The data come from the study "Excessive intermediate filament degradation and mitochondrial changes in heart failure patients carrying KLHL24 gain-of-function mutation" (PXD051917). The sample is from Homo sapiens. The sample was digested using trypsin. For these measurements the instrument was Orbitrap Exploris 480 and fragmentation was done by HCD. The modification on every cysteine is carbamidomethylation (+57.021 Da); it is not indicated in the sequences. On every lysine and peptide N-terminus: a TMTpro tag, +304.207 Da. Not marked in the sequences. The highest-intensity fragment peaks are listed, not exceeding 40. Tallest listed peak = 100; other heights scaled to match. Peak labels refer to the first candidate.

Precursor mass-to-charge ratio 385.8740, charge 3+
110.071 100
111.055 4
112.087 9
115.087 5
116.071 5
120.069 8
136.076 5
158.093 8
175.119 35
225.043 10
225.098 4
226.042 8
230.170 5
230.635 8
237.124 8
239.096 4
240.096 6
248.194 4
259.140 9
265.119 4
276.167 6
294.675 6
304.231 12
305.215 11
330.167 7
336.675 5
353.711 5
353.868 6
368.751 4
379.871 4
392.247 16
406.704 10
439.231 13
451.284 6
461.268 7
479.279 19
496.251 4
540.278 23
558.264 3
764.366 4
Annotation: 175.12 y1+ +R, 276.17 y2+ +T, 439.23 y3+ +Y, 540.28 y4+ +T, 764.37 y6+ +SH, 392.25 b1+ +S, 479.28 b2+ +S, 158.09 y1-NH3+, 259.14 y2-NH3+, 330.17 y5-H2O++, 461.27 b2-H2O+, 451.28 a2+, 379.87 precursor-H2O+++, 225.10 int(SH), 237.12 int(TY-CO), 265.12 int(TY), 110.07 immonium H, 112.09 immonium R-NH3, 136.08 immonium Y, 305.22 intact tag
Peptide call: SSHTYTR (prob. 99%)
Modified residues: only the fixed ones | Elemental formula: C43[13C]7H79N13[15N]2O16 | Monoisotopic mass: 1154.6005 Da | Intensity explained: 71% | Bonds covered: 6 of 6 | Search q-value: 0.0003 | Protein: Filamin-C (FLNC, Q14315) | Species: Homo sapiens | Order not fixed by the main ion series: none